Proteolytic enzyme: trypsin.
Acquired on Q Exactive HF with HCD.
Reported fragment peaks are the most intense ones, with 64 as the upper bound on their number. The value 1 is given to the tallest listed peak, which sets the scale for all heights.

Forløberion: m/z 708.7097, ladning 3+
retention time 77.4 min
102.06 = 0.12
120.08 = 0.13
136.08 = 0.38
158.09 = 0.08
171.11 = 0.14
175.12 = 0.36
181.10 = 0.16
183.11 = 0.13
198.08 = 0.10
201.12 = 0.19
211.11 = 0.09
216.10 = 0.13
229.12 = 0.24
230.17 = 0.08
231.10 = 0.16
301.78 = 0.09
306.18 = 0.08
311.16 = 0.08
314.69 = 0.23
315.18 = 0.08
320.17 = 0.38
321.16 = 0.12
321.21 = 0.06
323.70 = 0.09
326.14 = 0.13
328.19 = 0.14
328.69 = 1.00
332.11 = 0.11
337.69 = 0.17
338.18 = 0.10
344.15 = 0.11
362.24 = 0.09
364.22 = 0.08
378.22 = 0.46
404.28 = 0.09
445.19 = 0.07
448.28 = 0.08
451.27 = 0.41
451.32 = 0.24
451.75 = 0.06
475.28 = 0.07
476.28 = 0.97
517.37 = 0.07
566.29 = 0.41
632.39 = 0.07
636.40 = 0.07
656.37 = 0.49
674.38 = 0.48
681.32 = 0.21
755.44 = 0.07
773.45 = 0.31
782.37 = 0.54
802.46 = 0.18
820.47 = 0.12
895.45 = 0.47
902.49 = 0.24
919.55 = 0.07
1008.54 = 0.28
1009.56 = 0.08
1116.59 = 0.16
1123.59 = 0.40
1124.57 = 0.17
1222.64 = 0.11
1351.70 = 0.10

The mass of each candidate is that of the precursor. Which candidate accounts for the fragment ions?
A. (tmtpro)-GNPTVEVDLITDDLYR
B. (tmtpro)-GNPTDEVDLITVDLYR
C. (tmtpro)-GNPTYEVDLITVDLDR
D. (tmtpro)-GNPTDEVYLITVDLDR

It's A: (tmtpro)-GNPTVEVDLITDDLYR. Looking at matched b and y ions, we get 15 for A, 7 for B, 4 for C and 4 for D.

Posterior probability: 0.99
Fragment assignments: 476.28 (b2), 782.37 (y6), 656.37 (b4-H2O), 674.38 (b4), 895.45 (y7), 451.27 (y3), 566.29 (y4), 136.08 (imm(Y)), 175.12 (y1), 773.45 (b5), 1008.54 (y8), 229.12 (internal VE), 902.49 (b6), 681.32 (y5), 201.12 (internal TV), 1116.59 (b8), 328.19 (internal VEV), 326.14 (internal EVD-H2O), 183.11 (internal TV-H2O), 102.06 (imm(E)), 321.16 (y2-NH3), 1222.64 (y10), 332.11 (internal TDD), 344.15 (internal EVD), 338.18 (y2), 211.11 (internal VE-H2O), 362.24 (b1), 448.28 (a2), 158.09 (y1-NH3), 445.19 (internal ITDD), 755.44 (b5-H2O)